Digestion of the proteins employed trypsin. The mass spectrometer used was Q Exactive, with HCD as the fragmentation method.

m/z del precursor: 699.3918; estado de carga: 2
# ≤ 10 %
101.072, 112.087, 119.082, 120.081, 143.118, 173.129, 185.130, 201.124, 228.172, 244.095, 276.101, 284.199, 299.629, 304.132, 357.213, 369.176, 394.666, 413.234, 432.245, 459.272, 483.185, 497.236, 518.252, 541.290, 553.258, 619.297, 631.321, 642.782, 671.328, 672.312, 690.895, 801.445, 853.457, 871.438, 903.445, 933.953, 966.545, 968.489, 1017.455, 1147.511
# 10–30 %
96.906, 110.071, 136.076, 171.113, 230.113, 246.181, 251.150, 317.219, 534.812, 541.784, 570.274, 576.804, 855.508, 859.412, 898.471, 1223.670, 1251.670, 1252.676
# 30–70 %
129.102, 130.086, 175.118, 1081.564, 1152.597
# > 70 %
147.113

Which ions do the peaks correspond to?
147.113 is y1 +K, 246.181 is y2 +V, 317.219 is y3 +A, 432.245 is y4 +D, 855.508 is y8, 534.812 is y10++ +GR, 201.124 is b2 +IS, 853.457 is b8, 966.545 is b9 +L, 1081.564 is b10 +D, 541.290 is b10++, 1152.597 is b11 +A, 576.804 is b11++, 1251.670 is b12 +V, 129.102 is y1-H2O, 130.086 is y1-NH3, 228.172 is y2-H2O, 369.176 is b4-H2O, 173.129 is a2, 1223.670 is a12, 143.118 is AV-CO internal, 171.113 is AV internal, 112.087 is R-NH3 immonium, 1252.676 is b12 iso1

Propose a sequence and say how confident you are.
ISEGRPNVLDAVK
Reliability: confident

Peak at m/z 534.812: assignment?
The annotation at m/z 534.812 is y10++, which stands for the last 10 residues (GRPNVLDAVK), charge 2+.

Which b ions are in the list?
b2, b8, b9, b10, b11 and b12.

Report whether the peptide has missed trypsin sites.
No site was missed.

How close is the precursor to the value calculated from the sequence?
m/z calculated: 699.3910. Resulting error: +1.2 ppm.